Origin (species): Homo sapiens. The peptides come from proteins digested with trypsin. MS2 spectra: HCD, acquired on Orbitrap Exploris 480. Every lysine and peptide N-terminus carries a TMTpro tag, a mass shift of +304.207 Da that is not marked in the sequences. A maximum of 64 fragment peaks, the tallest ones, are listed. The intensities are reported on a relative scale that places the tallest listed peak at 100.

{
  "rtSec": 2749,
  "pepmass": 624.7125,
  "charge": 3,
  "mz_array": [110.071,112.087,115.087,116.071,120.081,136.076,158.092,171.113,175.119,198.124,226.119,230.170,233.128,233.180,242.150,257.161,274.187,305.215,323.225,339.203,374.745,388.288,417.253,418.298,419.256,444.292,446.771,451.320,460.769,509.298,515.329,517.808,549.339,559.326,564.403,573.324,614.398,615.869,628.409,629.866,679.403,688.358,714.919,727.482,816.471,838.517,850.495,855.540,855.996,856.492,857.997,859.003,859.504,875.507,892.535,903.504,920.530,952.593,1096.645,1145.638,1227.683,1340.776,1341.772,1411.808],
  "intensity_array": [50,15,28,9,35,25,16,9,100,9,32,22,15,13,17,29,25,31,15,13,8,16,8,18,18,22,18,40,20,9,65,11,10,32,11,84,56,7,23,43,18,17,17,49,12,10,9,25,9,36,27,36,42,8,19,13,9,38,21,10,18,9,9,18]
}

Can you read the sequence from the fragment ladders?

The precursor ion at m/z 624.7125 carries charge 3+, so its neutral mass is 1871.116 Da.

y ladder (C-terminus first), start = water + proton (19.018):
y1 175.119: +156.101 = R
y2 274.187: +99.068 = V
y4 444.292: +170.105 = a gap that could be A + V, or G + L/I
y5 515.329: +71.037 = A
y6 614.398: +99.069 = V
y7 727.482: +113.084 = L/I
y8 855.540: +128.058 = Q
y9 952.593: +97.053 = P
y11 1096.645: +144.052 = a gap that could be G + S
y12 1227.683: +131.038 = M
y13 1340.776: +113.093 = L/I
y14 1411.808: +71.032 = A
Interval from the last y ion to the full peptide (MH+): 460.31 = R with the terminal +304.21

Stepping through the b ions from the N-terminus, beginning from a proton (1.007):
b(n) 920.530: +919.523 = an unassigned stretch
b(n) 1145.638: +225.108 = a gap that could be P + Q

Combined: RALM[144.052]PQLVA[170.105]VR. These steps give only the mass of each gap. L stands for leucine or isoleucine, which have the same mass.

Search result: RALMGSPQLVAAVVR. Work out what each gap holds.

GS weighs 144.053, for the gap of 144.052.
AV weighs 170.106, for the gap of 170.105.
Its calculated mass is 1871.110 Da, and the precursor gives 1871.116.

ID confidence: 0.99
What each peak is: 175.12 is y1, 573.32 is b8(2+), 515.33 is y5, 614.40 is y6, 727.48 is y7, 629.87 is b9(2+), 952.59 is y9, 226.12 is int PQ, 305.22 is cleaved tag, 257.16 is y2-17, 855.54 is y8, 274.19 is y2, 628.41 is b3-17, 444.29 is y4, 1096.65 is y11, 460.77 is b6(2+), 892.54 is a6, 679.40 is b10(2+), 1411.81 is y14, 1227.68 is y12, 714.92 is b11(2+), 242.15 is int QL, 158.09 is y1-17, 323.23 is b3(2+), 112.09 is R-17 immonium, 903.50 is b6-17, 339.20 is int PQL, 816.47 is b5-17, 1145.64 is b8, 838.52 is y8-17, 509.30 is b7(2+), 920.53 is b6, 1341.77 is y13 iso1, 171.11 is int VA, 198.12 is int PQ-28, 1340.78 is y13, 417.25 is b5(2+)